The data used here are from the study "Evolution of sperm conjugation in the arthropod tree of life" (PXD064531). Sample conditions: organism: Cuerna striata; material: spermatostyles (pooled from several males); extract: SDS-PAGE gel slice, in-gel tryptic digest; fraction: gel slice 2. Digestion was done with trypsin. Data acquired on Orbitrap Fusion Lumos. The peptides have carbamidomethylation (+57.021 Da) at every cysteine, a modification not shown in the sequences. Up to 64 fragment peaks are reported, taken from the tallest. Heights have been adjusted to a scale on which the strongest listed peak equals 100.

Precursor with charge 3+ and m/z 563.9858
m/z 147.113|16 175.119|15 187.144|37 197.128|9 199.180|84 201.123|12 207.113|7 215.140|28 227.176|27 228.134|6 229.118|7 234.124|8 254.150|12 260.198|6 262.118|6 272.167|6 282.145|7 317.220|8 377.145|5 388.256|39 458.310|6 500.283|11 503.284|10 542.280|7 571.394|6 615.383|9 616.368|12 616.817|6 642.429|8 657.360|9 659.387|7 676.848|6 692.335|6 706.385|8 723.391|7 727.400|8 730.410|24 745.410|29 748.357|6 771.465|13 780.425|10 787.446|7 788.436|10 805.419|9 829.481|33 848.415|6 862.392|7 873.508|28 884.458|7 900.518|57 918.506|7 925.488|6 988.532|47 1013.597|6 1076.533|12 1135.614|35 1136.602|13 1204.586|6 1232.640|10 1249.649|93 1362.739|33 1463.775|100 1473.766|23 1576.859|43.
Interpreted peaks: 147.113 [y1]; 187.144 [int(LT-CO)]; 197.128 [int(LT-H2O)]; 199.180 [a2]; 201.123 [int(LD-CO)]; 215.140 [int(LT)]; 227.176 [b2]; 228.134 [int(LN)]; 229.118 [int(LD)]; 234.124 [int(NF-CO)]; 260.198 [y2]; 262.118 [int(NF)]; 317.220 [y3]; 377.145 [int(NFD)]; 388.256 [y4]; 503.284 [y5]; 616.368 [y6]; 616.817 [y11-NH3^2]; 723.391 [y13-H2O^2]; 727.400 [y7-H2O]; 745.410 [y7]; 780.425 [y14-NH3^2]; 873.508 [y8]; 988.532 [y9]; 1135.614 [y10]; 1249.649 [y11]; 1362.739 [y12]; 1463.775 [y13]; 1576.859 [y14]
Ranking:
* ILTLNFDKELDAGLK	high
Modified residues: none
Formula: C77H128N18O24
Theoretical neutral mass: 1688.9349 Da
Precursor error: +0.4 ppm
Explained intensity: 66%
Cleavages seen: 14 of 14
Precursor neutral mass: 1688.936 Da
Order taken from the database: none